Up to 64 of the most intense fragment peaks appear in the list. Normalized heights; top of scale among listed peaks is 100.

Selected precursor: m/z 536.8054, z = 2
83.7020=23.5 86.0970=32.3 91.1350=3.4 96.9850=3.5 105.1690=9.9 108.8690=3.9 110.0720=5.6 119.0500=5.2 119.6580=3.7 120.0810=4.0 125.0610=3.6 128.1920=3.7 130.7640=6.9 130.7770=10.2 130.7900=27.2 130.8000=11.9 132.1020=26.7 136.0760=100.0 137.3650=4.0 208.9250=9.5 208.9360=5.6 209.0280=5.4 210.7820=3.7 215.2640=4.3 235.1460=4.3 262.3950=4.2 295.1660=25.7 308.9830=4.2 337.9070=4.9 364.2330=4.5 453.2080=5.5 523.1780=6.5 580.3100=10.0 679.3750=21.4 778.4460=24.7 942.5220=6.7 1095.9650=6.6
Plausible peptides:
  ILHTDVVYL | 0.99
PTMs: none | Chemical formula: C51H81N11O14 | Precursor mass error: -0.2 ppm | Intensity explained: 57% | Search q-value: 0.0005 | Protein: S1 RNA-binding domain-containing protein 1 (SRBD1, Q8N5C6) | Protein positions: 561-569 | Observed mass: 1071.596 Da
What each peak is:
* 86.0970 = imm. L/I
* 110.0720 = imm. H
* 132.1020 = y1
* 136.0760 = imm. Y
* 295.1660 = y2
* 364.2330 = b3
* 453.2080 = internal HTDV
* 580.3100 = b5
* 679.3750 = b6
* 778.4460 = b7

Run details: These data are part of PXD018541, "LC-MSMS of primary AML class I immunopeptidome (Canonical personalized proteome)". The sample derives from Homo sapiens. Sample details: material: leukemic blasts; clinical group: acute myeloid leukemia; extract: MHC class I peptides. A protease was not used on the sample before the peptides were measured. Run on Q Exactive HF.